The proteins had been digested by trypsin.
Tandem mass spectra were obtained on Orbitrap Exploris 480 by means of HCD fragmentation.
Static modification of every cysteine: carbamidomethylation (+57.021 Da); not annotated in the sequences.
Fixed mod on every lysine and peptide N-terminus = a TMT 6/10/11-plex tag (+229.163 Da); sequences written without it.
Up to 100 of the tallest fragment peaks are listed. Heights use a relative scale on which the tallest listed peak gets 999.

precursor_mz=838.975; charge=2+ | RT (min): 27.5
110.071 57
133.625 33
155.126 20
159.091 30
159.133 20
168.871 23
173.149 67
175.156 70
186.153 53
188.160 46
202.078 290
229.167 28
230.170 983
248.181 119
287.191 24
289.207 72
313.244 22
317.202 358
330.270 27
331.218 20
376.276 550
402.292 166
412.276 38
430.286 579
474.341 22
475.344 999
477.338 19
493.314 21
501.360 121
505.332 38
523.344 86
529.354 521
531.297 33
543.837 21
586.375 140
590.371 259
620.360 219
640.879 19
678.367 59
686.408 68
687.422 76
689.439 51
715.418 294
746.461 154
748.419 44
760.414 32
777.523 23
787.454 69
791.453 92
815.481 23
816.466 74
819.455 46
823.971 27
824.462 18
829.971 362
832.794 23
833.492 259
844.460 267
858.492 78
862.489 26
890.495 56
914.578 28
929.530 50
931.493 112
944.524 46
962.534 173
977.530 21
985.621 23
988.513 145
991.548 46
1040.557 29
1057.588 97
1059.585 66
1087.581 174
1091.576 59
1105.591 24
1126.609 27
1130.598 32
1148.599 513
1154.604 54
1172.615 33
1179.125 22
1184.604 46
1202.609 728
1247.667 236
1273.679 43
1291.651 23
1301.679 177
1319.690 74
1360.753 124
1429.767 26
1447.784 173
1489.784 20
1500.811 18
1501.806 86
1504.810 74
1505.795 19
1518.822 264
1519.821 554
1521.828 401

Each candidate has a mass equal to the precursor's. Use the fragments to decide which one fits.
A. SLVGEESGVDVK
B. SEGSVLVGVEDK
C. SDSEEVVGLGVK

SLVGEESGVDVK, choice A. For the b and y ions, the match counts are 22 for A, 5 for B and 6 for C.

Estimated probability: 0.99
Marked peaks:
| m/z | ion |
|---|---|
| 230.170 | cleaved tag |
| 289.207 | a1 |
| 317.202 | b1 |
| 376.276 | y1 |
| 402.292 | a2 |
| 412.276 | b2-H2O |
| 430.286 | b2 |
| 475.344 | y2 |
| 501.360 | a3 |
| 529.354 | b3 |
| 586.375 | b4 |
| 590.371 | y3 |
| 687.422 | a5 |
| 689.439 | y4 |
| 715.418 | b5 |
| 746.461 | y5 |
| 815.481 | y6-H2O |
| 816.466 | y6-NH3 |
| 829.971 | precursor-H2O++ |
| 833.492 | y6 |
| 844.460 | b6 |
| 931.493 | b7 |
| 944.524 | y7-H2O |
| 962.534 | y7 |
| 988.513 | b8 |
| 1059.585 | a9 |
| 1087.581 | b9 |
| 1091.576 | y8 |
| 1130.598 | y9-H2O |
| 1148.599 | y9 |
| 1184.604 | b10-H2O |
| 1202.609 | b10 |
| 1247.667 | y10 |
| 1273.679 | a11 |
| 1301.679 | b11 |
| 1360.753 | y11 |